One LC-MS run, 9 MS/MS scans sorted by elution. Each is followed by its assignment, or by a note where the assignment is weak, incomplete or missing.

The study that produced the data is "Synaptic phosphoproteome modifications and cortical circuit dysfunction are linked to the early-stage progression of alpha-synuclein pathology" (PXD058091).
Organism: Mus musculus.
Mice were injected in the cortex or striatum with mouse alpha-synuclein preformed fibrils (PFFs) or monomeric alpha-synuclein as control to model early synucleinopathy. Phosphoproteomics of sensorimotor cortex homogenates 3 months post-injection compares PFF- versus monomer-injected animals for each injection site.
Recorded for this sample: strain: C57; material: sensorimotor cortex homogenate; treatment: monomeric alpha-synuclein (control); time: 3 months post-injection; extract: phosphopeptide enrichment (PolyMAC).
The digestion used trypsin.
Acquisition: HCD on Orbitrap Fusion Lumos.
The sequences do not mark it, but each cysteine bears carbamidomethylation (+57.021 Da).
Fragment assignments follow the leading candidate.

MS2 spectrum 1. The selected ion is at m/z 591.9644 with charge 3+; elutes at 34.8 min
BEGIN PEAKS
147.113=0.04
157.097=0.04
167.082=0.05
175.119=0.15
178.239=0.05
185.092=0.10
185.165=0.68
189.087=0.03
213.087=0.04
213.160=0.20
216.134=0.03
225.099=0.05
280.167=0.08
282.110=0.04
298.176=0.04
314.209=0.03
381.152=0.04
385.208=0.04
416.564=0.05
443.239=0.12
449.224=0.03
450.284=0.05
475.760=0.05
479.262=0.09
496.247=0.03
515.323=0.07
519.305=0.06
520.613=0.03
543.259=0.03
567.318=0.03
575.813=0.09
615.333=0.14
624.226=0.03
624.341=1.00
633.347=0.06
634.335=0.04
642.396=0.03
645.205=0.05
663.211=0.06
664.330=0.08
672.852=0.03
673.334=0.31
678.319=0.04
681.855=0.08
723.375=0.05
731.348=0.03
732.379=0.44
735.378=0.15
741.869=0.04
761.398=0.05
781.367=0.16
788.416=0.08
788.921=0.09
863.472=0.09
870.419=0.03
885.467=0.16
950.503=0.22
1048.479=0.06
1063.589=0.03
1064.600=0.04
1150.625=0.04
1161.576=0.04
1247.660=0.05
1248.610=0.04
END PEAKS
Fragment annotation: y1 = 175.12, y3 = 450.28, y8 = 1048.48, y9 = 1161.58, y10 = 1248.61, y11^2 = 673.33, y13^2 = 781.37, b2 = 213.16, b3 = 314.21, y4-98 = 519.31, y5-98 = 634.34, y6-98 = 735.38, y7-98 = 863.47, y8-98 = 950.50, y8-98^2 = 475.76, y9-98 = 1063.59, y10-98 = 1150.63, y10-98^2 = 575.81, y11-98 = 1247.66, y11-98^2 = 624.34, y11-18^2 = 664.33, y12-98^2 = 681.86, y13-98^2 = 732.38, y14-98^2 = 788.92, a2 = 185.17, int. PS-28 = 157.10, int. PS-18 = 167.08, int. PS = 185.09, int. DP = 213.09, int. SK = 216.13, int. PSL-18 = 280.17, int. PSL = 298.18, int. PSLS = 385.21, y9-98 13C = 1064.60
Candidates:
* VITDPSLSKTDS(ph)FKR: 95%

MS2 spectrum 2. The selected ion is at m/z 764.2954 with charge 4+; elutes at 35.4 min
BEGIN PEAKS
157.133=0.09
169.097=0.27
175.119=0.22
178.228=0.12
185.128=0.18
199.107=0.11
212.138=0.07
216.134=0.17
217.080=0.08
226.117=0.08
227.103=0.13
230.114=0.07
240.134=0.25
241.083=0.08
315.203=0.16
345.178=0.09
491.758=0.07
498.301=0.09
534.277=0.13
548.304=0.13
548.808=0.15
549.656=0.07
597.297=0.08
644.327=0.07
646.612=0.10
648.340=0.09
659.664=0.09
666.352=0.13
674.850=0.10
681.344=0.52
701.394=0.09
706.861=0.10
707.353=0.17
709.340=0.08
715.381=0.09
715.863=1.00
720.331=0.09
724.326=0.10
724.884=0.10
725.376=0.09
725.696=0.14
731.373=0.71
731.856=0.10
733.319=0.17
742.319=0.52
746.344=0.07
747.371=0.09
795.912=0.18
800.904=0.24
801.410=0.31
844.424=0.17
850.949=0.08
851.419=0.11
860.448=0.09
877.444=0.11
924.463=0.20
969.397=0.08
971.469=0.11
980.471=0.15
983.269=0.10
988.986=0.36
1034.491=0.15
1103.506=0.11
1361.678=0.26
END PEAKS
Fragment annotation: y4 = 498.30, y10^2 = 597.30, y12 = 1361.68, y12^2 = 681.34, y15^2 = 800.90, y15^3 = 534.28, b2 = 230.11, y7-17 = 860.45, b9-98 = 983.27, y15^2 13C = 801.41
Candidates:
* TQS(ph)DDS(ph)GDDDEEPAAPADNSELHHTLK: 40%
* T(ph)QSDDS(ph)GDDDEEPAAPADNSELHHTLK: 10%
* T(ph)QS(ph)DDSGDDDEEPAAPADNSELHHTLK: 10%
These differ only in where the modification sits.

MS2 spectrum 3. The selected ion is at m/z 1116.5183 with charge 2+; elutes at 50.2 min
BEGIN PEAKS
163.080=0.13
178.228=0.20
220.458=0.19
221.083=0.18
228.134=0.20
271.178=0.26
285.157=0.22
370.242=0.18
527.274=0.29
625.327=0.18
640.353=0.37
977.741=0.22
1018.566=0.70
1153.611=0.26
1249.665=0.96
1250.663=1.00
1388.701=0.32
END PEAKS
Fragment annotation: y6 = 640.35, y12 = 1249.67, b3 = 228.13, int. GGAV = 285.16, y12 13C = 1250.66
Candidates:
* LGGAVEDSSS(ph)PPSTLNLSGAHR: 50%
* LGGAVEDS(ph)SSPPSTLNLSGAHR: 5%
These differ only in where the modification sits.

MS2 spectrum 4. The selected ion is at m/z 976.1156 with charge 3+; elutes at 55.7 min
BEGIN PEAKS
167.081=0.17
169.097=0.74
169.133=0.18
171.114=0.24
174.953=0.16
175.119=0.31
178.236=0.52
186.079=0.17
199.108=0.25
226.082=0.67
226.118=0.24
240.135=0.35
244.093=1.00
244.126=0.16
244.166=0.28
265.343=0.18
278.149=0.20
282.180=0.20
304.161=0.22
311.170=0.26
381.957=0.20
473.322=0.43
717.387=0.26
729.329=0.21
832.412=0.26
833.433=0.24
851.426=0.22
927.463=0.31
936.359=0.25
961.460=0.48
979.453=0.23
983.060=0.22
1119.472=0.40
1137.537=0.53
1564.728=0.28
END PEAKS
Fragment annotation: y1 = 175.12, y4 = 473.32, y6 = 717.39, y7 = 832.41, y8 = 961.46, y14 = 1564.73, b2 = 244.09, y21-98^2 = 1137.54, b2-18 = 226.08, int. PAL = 282.18
Candidates:
* ENIPTPALES(ph)TESSNTTIEDEDVKAR: 30%
* ENIPTPALEST(ph)ESSNTTIEDEDVKAR: 10%
* ENIPTPALESTES(ph)SNTTIEDEDVKAR: 10%
* ENIPTPALESTESS(ph)NTTIEDEDVKAR: 10%
These differ only in where the modification sits.

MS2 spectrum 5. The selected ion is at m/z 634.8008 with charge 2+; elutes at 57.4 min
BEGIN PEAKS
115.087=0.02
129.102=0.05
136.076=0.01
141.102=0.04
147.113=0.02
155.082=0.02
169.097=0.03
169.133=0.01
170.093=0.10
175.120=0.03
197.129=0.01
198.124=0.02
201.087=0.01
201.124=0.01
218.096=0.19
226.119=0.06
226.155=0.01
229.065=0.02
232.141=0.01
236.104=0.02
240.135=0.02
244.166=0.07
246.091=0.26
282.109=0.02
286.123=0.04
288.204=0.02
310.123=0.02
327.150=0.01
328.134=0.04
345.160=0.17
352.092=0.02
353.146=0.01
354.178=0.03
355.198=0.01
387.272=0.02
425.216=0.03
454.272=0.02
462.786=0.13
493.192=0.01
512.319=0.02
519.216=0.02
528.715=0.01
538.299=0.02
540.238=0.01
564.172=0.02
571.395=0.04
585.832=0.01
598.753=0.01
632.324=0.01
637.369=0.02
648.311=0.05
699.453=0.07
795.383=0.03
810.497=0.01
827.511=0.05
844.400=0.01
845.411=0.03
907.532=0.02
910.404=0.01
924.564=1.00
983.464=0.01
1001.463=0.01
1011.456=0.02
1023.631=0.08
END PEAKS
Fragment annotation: y1 = 175.12, y2 = 232.14, y6 = 648.31, y7 = 795.38, y8 = 910.40, y9 = 1011.46, b3-18 = 240.14
Candidates:
* GTVTDFPGFDGR: 90%
Likely co-fragmented peptide: NMVPQQALVIR (2+), giving b2 = 246.09, y2 = 288.20, b3 = 345.16, y3 = 387.27, y5 = 571.40, y6 = 699.45, y7 = 827.51, y8 = 924.56, y9 = 1023.63

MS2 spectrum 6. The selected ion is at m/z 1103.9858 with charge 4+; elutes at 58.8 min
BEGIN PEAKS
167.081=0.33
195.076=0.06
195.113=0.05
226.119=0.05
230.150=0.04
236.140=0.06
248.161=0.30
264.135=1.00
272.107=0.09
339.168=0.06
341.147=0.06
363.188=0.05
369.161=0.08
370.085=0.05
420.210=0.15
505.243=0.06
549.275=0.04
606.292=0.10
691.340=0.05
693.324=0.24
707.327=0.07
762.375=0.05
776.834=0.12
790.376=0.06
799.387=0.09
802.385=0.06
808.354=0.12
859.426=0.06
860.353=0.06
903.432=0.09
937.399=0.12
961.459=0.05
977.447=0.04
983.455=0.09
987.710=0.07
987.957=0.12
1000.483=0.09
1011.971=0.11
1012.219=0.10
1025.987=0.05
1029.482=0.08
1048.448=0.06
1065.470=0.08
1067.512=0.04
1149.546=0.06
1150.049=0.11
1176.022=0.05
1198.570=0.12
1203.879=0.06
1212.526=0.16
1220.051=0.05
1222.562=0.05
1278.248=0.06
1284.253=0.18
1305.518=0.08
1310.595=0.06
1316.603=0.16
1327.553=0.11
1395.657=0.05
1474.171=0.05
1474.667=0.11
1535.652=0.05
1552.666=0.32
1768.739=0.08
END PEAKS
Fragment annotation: y2 = 248.16, y3 = 363.19, y4 = 420.21, y5 = 606.29, y6 = 693.32, y7 = 808.35, y8 = 937.40, y10 = 1212.53, y11 = 1327.55, y13 = 1552.67, y13^2 = 776.83, y15 = 1768.74, y20^2 = 1176.02, y25^2 = 1474.17, y33^3 = 1222.56, b3 = 370.09, y2-18 = 230.15, y13-17 = 1535.65, b3-98 = 272.11, b4-98 = 369.16, b8-98 = 707.33, int. PPSG = 339.17, int. PQD = 341.15, y25^2 13C = 1474.67
Candidates:
* MAS(ph)PPPSGPPSAAHTPFHQSPVEEKSEPQDFQEDSWGDTK: 85%

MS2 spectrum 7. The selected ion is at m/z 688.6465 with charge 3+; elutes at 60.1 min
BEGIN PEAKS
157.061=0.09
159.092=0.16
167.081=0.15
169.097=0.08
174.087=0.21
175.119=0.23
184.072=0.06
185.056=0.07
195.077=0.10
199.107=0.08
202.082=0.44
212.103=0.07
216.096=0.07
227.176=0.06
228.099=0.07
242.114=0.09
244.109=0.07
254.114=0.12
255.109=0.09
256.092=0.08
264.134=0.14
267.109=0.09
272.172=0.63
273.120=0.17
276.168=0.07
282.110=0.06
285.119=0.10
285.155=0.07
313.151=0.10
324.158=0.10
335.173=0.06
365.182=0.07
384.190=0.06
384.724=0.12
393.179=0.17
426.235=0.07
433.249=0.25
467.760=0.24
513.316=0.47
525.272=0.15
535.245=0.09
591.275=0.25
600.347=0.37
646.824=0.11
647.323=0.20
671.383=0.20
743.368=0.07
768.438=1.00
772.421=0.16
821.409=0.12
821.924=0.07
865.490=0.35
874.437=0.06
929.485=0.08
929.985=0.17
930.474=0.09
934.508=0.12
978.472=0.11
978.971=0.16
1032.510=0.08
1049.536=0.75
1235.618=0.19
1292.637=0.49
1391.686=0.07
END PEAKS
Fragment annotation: y1 = 175.12, y4 = 513.32, y5 = 600.35, y6 = 671.38, y7 = 768.44, y7^2 = 384.72, y8 = 865.49, y8^2 = 433.25, b2 = 202.08, b3 = 273.12, y9-98 = 934.51, y9-98^2 = 467.76, y10-98 = 1049.54, y10-98^2 = 525.27, y11-98 = 1235.62, y12-98 = 1292.64, y12-98^2 = 646.82, b2-18 = 184.07, b2-17 = 185.06, b3-18 = 255.11, b3-17 = 256.09, a2 = 174.09, int. PA = 169.10, int. SAG = 216.10, int. GW = 244.11, int. SPLQ = 426.24, immonium W = 159.09
Candidates:
* NSAGGTSVGWDS(ph)PPASPLQR: 99%

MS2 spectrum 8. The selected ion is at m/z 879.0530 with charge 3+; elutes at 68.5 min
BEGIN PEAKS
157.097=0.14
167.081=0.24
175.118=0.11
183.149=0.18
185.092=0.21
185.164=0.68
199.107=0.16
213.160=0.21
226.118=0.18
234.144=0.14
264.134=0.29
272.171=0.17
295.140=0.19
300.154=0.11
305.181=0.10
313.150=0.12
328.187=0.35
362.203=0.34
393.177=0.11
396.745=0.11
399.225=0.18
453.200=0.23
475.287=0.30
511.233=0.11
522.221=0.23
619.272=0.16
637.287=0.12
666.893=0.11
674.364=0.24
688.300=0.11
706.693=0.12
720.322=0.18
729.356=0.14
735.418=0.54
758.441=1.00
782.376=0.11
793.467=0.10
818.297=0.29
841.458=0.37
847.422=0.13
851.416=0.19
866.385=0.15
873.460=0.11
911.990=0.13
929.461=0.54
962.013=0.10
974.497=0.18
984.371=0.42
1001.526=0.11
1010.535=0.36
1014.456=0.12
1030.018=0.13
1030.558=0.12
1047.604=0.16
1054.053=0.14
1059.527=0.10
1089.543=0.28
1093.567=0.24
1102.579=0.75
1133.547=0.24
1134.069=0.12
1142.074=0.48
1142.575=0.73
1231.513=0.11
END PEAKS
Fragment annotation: y2 = 234.14, y3 = 305.18, y4 = 362.20, y5 = 475.29, y8 = 758.44, y9 = 873.46, y11 = 1089.54, b2 = 213.16, b3 = 328.19, b4 = 399.23, a2 = 185.16, int. DAI = 300.15
Candidates:
* LVDAICDKMSDS(ph)MDTDPSVLGASK: 70%
* LVDAICDKMS(ph)DSMDTDPSVLGASK: 30%
These differ only in where the modification sits.

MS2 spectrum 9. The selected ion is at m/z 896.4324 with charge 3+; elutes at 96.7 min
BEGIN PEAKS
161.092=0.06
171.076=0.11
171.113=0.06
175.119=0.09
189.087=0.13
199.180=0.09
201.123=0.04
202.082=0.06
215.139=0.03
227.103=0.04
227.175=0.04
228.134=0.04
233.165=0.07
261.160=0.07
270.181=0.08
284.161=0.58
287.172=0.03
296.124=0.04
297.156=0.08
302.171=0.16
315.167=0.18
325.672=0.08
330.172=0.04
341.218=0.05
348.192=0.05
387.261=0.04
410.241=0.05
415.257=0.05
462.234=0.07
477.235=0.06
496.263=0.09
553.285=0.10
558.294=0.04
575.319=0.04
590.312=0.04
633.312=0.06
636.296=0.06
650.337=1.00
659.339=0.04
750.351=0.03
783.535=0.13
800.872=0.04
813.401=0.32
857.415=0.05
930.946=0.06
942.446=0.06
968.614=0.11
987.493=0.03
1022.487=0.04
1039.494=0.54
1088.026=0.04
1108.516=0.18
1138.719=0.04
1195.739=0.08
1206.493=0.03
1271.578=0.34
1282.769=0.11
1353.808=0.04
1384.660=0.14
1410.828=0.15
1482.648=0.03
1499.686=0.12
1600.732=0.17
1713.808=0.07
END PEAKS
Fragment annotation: y1 = 175.12, y4 = 496.26, y5 = 553.29, y6 = 650.34, y6^2 = 325.67, y7 = 813.40, y8 = 942.45, y9 = 1039.49, y10 = 1206.49, y12 = 1482.65, b2 = 189.09, b3 = 302.17, b4 = 415.26, y6-17 = 633.31, y10-98 = 1108.52, y11-98 = 1271.58, y11-98^2 = 636.30, y12-98 = 1384.66, y13-98 = 1499.69, y13-98^2 = 750.35, y14-98 = 1600.73, y14-98^2 = 800.87, y15-98 = 1713.81, y15-98^2 = 857.42, y16-98^2 = 930.95, y17-98^2 = 987.49, y19-98^2 = 1088.03, b2-18 = 171.08, b3-18 = 284.16, a2 = 161.09, a4 = 387.26, int. LI-28 = 199.18, int. SL = 201.12, int. NS = 202.08, int. TL = 215.14, int. PE = 227.10, int. LI = 227.18, int. IN = 228.13, int. LF-28 = 233.17, int. LF = 261.16, int. INS-18 = 297.16, int. INS = 315.17, int. LIN = 341.22, int. SLF = 348.19, int. NSLF = 462.23, int. FLTD = 477.24
Candidates:
* STLINSLFLTDLYS(ph)PEYPGPSHR: 99%
Likely co-fragmented peptide: VAVLGASGGIGQPLSLLLK (2+), giving b2 = 171.11, b3 = 270.18, y7 = 783.54, y9 = 968.61, y11 = 1138.72, y12 = 1195.74, y13 = 1282.77, y14 = 1353.81, y15 = 1410.83